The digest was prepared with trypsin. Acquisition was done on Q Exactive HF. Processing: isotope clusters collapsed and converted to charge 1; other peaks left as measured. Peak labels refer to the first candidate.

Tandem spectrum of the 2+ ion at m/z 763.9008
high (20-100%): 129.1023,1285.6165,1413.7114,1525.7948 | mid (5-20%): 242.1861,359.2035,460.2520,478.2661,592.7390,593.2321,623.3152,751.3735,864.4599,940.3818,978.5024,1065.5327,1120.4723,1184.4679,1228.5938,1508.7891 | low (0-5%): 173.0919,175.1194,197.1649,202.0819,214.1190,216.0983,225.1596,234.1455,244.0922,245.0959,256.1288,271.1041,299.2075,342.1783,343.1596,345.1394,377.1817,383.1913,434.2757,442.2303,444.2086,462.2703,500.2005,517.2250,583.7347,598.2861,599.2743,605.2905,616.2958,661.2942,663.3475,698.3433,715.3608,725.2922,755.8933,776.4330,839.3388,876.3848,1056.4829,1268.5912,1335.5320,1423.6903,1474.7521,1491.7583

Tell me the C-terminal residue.
Arginine, written R.

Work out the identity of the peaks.
175.12 is y1 +R; 359.20 is y3 +PS; 460.25 is y4 +T; 623.32 is y5 +Y; 751.37 is y6 +Q; 864.46 is y7 +I; 978.50 is y8 +N; 1065.53 is y9 +S; 1228.59 is y10 +Y; 1285.62 is y11 +G; 1413.71 is y12 +K; 242.19 is b2 +LK; 299.21 is b3 +G; 462.27 is b4 +Y; 663.35 is b6 +SN; 776.43 is b7 +I; 342.18 is y3-NH3; 1268.59 is y11-NH3; 225.16 is b2-NH3; 434.28 is a4

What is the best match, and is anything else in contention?
1. LKGYSNIQYTPSR (confidence 0.99)

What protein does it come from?
Acetyl-CoA carboxylase 1 (ACC1, Q38970), residues 1274 to 1286; the same sequence is also encoded elsewhere (other genes: 7).

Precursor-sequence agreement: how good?
Against the calculated m/z of 763.9017, the error is -1.2 ppm.

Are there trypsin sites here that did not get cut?
1, located after K2.

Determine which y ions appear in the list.
y1, y3, y4, y5, y6, y7, y8, y9, y10, y11 and y12.